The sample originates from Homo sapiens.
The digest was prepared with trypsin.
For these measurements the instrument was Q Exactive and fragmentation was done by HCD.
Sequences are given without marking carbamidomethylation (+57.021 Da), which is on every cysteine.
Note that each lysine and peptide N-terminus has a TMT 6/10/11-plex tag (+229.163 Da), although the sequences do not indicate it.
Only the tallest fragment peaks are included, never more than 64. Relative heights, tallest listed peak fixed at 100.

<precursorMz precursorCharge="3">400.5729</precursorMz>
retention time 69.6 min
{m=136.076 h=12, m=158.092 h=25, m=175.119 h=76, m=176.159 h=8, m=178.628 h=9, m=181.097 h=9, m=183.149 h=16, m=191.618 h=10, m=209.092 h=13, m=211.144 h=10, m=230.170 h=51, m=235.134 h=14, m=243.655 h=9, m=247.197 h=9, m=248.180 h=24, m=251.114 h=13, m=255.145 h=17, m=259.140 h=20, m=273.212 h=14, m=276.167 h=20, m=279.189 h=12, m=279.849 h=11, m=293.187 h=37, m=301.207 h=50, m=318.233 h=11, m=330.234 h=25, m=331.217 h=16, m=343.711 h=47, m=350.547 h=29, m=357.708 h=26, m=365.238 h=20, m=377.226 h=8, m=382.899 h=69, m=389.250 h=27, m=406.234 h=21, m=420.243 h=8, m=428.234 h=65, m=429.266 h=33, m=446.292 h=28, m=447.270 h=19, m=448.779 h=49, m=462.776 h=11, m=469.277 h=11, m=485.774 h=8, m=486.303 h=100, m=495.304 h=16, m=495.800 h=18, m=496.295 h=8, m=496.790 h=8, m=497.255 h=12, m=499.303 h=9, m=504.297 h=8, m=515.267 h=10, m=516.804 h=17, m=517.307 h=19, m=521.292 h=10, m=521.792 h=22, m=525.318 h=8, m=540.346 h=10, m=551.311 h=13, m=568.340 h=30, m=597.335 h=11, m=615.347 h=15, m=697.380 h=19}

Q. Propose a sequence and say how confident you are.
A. AQREPLTR
Est. probability: 0.99

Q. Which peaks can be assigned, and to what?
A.
486.303,y4+
175.119,y1+
230.170,whole tag
301.207,b1+
293.187,b3++
429.266,b2+
568.340,b3-NH3+
389.250,y3+
357.708,b4++
158.092,y1-NH3+
406.234,b5++
259.140,y2-NH3+
276.167,y2+
697.380,b4-NH3+
183.149,internal PL-CO
615.347,y5+
273.212,a1+
597.335,y5-H2O+
469.277,y4-NH3+
462.776,b6++
211.144,internal PL
243.655,y4++
504.297,b7-H2O++

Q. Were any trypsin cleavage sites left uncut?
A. Missed cleavages: 1; C-terminal to R3.

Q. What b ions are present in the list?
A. b1, b2, b3, b4, b5 and b6.